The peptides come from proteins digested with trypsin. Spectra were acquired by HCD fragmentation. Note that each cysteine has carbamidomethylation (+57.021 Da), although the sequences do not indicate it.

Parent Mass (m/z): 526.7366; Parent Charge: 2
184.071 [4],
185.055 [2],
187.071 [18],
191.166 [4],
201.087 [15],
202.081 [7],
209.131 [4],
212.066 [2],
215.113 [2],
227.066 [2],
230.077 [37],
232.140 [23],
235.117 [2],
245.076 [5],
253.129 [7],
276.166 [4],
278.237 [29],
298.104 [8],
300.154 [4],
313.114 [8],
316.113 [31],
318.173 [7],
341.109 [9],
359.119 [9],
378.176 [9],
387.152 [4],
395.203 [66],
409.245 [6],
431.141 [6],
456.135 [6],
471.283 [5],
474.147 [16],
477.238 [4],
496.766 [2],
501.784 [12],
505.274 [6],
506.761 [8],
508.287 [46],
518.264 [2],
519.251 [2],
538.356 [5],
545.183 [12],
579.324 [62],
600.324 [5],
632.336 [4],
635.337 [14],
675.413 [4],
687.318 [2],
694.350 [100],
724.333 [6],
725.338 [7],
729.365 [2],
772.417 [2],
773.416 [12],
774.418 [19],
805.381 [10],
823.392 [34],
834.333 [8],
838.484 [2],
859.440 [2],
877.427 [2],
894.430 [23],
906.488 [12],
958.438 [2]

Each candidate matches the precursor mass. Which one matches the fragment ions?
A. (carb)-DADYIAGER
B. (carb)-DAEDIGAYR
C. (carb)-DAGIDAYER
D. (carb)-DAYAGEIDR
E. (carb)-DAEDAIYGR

Candidate E. b and y ions with a match: 3 for A, 7 for B, 3 for C, 3 for D and 11 for E.

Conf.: confident, 99%
Annotation: internal DA (187.071), internal AE (201.087), a2 (202.081), b2-18 (212.066), y2-17 (215.113), internal ED-18 (227.066), b2 (230.077), y2 (232.140), internal ED (245.076), internal AED-18 (298.104), internal DAI (300.154), internal AED (316.113), b3-18 (341.109), b3 (359.119), y3-17 (378.176), internal AEDA (387.152), y3 (395.203), b4-18 (456.135), b4 (474.147), y4 (508.287), b5 (545.183), y5 (579.324), y6 (694.350), y7-18 (805.381), y7 (823.392), y8 (894.430)